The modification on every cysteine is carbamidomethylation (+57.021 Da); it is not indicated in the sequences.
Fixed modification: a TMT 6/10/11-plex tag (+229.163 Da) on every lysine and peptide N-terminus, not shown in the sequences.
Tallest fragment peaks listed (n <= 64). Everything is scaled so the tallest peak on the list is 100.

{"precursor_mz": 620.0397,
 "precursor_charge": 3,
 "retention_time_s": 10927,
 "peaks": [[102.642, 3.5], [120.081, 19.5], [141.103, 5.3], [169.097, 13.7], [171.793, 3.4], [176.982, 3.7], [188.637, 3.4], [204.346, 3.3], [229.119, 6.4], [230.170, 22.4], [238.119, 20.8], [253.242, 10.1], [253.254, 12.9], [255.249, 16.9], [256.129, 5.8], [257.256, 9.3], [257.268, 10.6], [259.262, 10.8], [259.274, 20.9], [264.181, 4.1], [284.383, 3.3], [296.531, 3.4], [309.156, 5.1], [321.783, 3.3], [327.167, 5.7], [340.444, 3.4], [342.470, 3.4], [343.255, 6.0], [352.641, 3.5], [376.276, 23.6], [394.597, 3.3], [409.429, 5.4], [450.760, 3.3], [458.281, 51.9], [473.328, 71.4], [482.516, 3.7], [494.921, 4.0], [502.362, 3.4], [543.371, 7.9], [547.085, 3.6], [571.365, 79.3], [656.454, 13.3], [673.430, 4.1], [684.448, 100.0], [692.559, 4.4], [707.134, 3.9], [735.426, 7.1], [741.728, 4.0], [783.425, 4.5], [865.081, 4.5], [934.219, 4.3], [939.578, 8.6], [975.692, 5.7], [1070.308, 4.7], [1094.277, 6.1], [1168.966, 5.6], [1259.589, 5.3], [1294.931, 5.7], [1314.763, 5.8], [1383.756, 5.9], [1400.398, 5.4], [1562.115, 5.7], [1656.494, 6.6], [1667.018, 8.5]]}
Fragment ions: b_4 at 684.45 | b_3 at 571.37 | y_2 at 473.33 | b_2 at 458.28 | y_1 at 376.28 | cleaved tag at 230.17 | int(PAS-H2O) at 238.12 | immonium F at 120.08 | int(PA) at 169.10 | a_4 at 656.45 | b_7 at 939.58 | a_3 at 543.37 | y_4 at 735.43 | int(DL) at 229.12 | b_1 at 343.26 | int(PAS) at 256.13 | int(PASA) at 327.17 | int(PA-CO) at 141.10
ID: LDLIPASALDFPK
Assignment confidence: secure
Modifications: only the fixed ones | Formula: C82[13C]8H146N16[15N]2O23 | Calculated monoisotopic mass: 1857.1017 Da | Error: -2.4 ppm | Matched intensity: 64% | Protein match: Methyltransferase type 11 domain-containing protein (MGAL_10B049670, A0A8B6H7Z8) | Position in protein: 67-79 | Protein's organism: Mytilus galloprovincialis | Precursor neutral mass: 1857.097 Da

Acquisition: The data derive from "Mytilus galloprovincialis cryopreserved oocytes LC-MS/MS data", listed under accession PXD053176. Sample source (organism): Mytilus galloprovincialis. The sample: material: oocytes; multiplexed conditions: seawater control, DMSO 1.5 M, ethylene glycol 1.5 M, each cryoprotectant with flash freezing or monitored slow freezing; fraction: 7. Proteins were digested with trypsin. Mass spectrometer: LTQ Orbitrap Elite.